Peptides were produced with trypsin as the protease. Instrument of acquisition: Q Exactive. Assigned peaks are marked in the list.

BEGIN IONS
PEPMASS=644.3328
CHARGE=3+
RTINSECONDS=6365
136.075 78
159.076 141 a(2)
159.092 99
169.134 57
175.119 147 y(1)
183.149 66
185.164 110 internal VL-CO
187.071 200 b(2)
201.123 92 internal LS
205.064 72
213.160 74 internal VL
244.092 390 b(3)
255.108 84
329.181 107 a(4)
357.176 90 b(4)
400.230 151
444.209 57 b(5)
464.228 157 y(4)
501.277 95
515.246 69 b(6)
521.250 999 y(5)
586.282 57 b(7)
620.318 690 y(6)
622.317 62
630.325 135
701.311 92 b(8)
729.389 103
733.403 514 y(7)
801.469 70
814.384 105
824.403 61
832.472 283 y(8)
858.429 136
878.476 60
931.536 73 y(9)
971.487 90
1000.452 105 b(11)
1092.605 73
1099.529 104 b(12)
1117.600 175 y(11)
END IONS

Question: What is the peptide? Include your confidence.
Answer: DAGLSAADIGEVVLVGGMTR, probability 0.99

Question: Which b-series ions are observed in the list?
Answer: b2, b3, b4, b5, b6, b7, b8, b11 and b12.